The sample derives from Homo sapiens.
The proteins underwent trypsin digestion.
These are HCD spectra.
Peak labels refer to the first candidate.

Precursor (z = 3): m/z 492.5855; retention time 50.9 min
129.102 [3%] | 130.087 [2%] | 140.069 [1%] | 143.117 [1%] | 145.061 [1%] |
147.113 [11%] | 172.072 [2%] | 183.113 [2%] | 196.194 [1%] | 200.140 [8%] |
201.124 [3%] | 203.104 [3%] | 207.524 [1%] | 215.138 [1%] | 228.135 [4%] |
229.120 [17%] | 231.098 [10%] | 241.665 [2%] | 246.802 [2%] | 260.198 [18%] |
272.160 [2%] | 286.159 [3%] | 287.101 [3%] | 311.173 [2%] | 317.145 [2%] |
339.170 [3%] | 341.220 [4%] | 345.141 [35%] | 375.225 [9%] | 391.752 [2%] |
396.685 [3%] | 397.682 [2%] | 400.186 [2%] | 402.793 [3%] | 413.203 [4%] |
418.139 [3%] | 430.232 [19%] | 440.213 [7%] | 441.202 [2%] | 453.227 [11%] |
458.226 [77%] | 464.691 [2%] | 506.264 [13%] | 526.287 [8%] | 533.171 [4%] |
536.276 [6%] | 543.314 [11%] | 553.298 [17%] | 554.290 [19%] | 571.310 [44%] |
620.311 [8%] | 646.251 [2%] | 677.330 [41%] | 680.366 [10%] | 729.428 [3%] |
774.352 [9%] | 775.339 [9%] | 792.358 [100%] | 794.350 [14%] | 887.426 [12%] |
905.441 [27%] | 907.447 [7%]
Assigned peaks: {"129.102": "y1-H2O", "130.087": "y1-NH3", "147.113": "y1", "172.072": "GN internal", "200.140": "NL-CO internal", "201.124": "LD-CO internal", "203.104": "a2", "228.135": "NL internal", "229.120": "LD internal", "231.098": "b2", "260.198": "y2", "287.101": "DGN internal", "317.145": "a3", "339.170": "y6++", "341.220": "NLL internal", "345.141": "b3", "375.225": "y3", "396.685": "y7++", "400.186": "LDGN internal", "418.139": "DGNM internal", "430.232": "a4", "440.213": "b4-H2O", "441.202": "b4-NH3", "453.227": "y8++", "458.226": "b4", "506.264": "y4", "543.314": "a5", "553.298": "b5-H2O", "571.310": "b5", "620.311": "y5", "677.330": "y6", "774.352": "y7-H2O", "775.339": "y7-NH3", "792.358": "y7", "887.426": "y8-H2O", "905.441": "y8"}
Proposed peptides: {"TENLLLDGNMDIK": "99%"}
Theoretical neutral mass: 1474.7337 Da | Precursor error: +0.6 ppm | Share of listed intensity explained: 84% | Bond coverage: 11 of 12 | Protein's organism: Homo sapiens